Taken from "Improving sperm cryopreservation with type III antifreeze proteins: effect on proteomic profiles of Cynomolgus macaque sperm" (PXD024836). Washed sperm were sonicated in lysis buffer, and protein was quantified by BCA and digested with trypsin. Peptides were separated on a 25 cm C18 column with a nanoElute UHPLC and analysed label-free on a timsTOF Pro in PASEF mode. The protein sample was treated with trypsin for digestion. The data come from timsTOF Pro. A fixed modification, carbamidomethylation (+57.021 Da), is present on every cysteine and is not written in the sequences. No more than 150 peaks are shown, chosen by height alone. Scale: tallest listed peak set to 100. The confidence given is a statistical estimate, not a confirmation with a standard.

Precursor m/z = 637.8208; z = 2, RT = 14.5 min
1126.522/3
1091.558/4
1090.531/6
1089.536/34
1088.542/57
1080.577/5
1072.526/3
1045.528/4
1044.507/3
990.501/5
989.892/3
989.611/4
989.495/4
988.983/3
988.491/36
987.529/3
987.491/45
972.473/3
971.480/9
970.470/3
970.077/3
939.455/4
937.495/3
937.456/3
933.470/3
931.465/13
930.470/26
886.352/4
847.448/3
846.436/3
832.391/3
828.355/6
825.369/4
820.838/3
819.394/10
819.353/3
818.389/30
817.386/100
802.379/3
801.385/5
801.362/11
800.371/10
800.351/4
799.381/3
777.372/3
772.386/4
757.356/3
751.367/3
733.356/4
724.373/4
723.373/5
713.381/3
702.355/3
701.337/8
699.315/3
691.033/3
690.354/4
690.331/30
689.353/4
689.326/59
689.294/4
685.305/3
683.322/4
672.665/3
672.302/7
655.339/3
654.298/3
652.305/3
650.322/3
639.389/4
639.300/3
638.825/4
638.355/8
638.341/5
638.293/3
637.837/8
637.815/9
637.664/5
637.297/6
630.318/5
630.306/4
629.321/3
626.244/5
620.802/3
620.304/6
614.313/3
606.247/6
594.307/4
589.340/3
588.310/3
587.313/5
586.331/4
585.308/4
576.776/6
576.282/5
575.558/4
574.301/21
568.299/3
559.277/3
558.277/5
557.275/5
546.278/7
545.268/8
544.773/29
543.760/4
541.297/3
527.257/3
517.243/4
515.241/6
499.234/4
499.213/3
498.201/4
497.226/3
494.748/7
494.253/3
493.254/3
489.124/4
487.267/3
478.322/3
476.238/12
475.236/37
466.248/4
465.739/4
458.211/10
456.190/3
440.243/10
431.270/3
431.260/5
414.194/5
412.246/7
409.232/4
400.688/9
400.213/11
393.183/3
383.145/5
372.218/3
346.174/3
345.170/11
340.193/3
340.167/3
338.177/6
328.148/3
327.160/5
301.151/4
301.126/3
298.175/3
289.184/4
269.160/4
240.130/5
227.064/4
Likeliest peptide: SVTGLQDVHYR (0.99)
Calculated monoisotopic mass: 1273.6415 Da
Share of listed intensity explained: 59%
Bond coverage: 9 of 10
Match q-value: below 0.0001
Measured neutral mass: 1273.627 Da
Peptide ends: one end was not made by the enzyme
Stretches of unproven order: Y10-R11
Fragment matches: 817.386: y6; 689.326: y5; 1088.542: y9; 987.491: y8; 475.236: y3; 988.491: y8+i; 1089.536: y9+i; 690.331: y5+i; 818.389: y6+i; 544.773: y9^2; 930.470: y7; 574.301: y4; 476.238: y3+i; 400.213: TGLQ internal; 345.170: b4; 800.371: y6-NH3; 440.243: b5-H2O; 458.211: y3-NH3; 819.394: y6+2i; 400.688: y6-NH3^2; 701.337: b7; 672.302: y5-NH3; 338.177: y2; 1090.531: y9+2i; 327.160: b4-H2O; 414.194: GLQD internal; 557.275: y4-NH3; 465.739: y7^2; 989.495: y8+2i; 683.322: b7-H2O; 585.308: y10-H2O^2; 594.307: y10^2; 301.126: HY internal; 346.174: b4+i; 799.381: y6-H2O; 494.253: y8^2; 970.470: y8-NH3; 937.456: b9; 568.299: b6-H2O